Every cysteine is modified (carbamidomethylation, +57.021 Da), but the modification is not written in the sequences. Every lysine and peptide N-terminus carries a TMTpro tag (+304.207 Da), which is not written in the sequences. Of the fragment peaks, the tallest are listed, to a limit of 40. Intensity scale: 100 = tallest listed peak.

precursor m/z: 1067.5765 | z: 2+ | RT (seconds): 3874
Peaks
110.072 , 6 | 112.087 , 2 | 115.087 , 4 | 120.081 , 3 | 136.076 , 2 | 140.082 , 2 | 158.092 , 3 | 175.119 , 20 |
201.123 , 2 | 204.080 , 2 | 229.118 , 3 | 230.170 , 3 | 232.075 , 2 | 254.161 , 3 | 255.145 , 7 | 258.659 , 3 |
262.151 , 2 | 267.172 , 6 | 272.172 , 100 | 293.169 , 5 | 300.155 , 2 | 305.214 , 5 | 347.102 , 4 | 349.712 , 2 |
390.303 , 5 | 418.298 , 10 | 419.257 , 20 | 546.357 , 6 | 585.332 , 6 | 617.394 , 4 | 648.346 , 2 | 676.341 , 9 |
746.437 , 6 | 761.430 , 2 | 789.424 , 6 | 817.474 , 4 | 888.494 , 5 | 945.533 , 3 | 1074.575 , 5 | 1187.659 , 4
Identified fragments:
* 175.12 = y1
* 272.17 = y2
* 418.30 = b1
* 546.36 = b2
* 617.39 = b3
* 746.44 = b4
* 817.47 = b5
* 945.53 = b6
* 1074.58 = b7
* 1187.66 = b8
* 158.09 = y1-NH3
* 254.16 = y2-H2O
* 255.15 = y2-NH3
* 390.30 = a1
* 112.09 = imm. R-NH3
* 136.08 = imm. Y
* 305.21 = whole tag
Peptide call: LQAEAQELLGYQVDPR
Match confidence: secure
Alternatives: n/a
PTMs: only the fixed ones; Precursor error: -0.3 ppm; Intensity explained: 65%; Bond coverage: 10 of 15; Protein match: Large ribosomal subunit protein mL64 (GADD45GIP1, Q8TAE8); Protein positions: 156-171; Protein's organism: Homo sapiens; Observed mass: 2133.138 Da; Residues the ladder does not order: L9-D14

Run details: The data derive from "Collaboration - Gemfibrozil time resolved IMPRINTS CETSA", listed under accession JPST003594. The sample was sourced from Homo sapiens. PC3 cells treated with gemfibrozil or DMSO, heat-challenged at several temperatures, soluble proteins digested, TMT16 labelled and pooled per temperature, fractionated offline, analysed on a Q Exactive. Recorded for this sample: strain: PC3; fraction: 7. Protease for the digest: trypsin. Precursors were fragmented using HCD; instrument: Q Exactive.